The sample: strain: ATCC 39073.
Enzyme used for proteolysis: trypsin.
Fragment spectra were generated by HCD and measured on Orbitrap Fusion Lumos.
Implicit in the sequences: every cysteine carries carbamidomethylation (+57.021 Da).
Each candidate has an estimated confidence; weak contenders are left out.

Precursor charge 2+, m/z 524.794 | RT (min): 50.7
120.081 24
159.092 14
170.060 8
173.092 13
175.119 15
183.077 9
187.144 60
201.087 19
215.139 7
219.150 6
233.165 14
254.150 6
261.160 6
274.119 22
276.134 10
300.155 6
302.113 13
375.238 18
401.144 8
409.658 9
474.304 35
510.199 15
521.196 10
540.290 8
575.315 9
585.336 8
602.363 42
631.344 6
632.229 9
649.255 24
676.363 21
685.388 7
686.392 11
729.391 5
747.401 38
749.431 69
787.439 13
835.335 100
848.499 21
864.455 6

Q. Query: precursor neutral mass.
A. Subtract 1.00728 from the m/z and multiply the result by 2: 1047.573 Da.

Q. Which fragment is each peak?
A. y1 +R (175.119); y3 +TV (375.238); y4 +V (474.304); y5 +Q (602.363); y6 +F (749.431); y7 +V (848.499); b2 +EA (201.087); b3 +V (300.155); y5-NH3 (585.336); b2-H2O (183.077); a2 (173.092); imm(F) (120.081)

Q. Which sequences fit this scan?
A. EAVFQVTVR
How sure: high, 99%

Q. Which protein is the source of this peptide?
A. Trigger factor (tig, Q2RL32), residues 232 to 240 (shared; other genes: 1).

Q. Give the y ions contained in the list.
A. y1, y3, y4, y5, y6 and y7.

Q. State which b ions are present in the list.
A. b2 and b3.